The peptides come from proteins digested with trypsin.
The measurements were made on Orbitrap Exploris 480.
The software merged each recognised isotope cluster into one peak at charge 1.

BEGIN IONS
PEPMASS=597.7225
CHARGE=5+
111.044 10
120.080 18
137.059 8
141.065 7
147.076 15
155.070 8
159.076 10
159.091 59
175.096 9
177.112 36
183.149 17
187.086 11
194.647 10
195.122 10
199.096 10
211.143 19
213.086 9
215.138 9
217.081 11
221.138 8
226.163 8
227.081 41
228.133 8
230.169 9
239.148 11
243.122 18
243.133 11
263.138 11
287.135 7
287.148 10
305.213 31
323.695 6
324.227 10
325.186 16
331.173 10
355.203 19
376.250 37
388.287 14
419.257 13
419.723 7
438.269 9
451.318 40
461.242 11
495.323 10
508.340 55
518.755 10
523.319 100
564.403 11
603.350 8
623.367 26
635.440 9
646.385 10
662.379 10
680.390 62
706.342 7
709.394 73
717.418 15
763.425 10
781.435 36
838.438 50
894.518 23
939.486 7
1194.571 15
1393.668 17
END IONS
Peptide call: (tmtpro)-AFWETDASQAEINPLILTGDGK(tmtpro)
Conf.: very high, 99%
Modified residues: a TMTpro tag on the N-terminus and a TMTpro tag on K22; Formula: C122[13C]14H212N28[15N]4O42; Matched intensity: 68%; Bonds covered: 11 of 21; Measured neutral mass: 2983.576 Da; Order taken from the database: D6-I16
Peak identities: 120.080 imm(F); 141.065 int AS-H2O; 159.076 int AS; 159.091 imm(W); 183.149 int PL-CO; 211.143 int PL; 215.138 int LT; 217.081 int TD; 226.163 y1++; 228.133 int IN; 243.133 int EI; 287.135 int ASQ; 305.213 intact tag; 324.227 int PLI; 325.186 int INP; 376.250 b1; 438.269 int INPL; 451.318 y1; 495.323 a2; 508.340 y2; 523.319 b2; 623.367 y3; 662.379 y4-H2O; 680.390 y4; 709.394 b3; 763.425 y5-H2O; 781.435 y5; 838.438 b4; 894.518 y6; 939.486 b5; 1194.571 b8-H2O; 1393.668 b10-H2O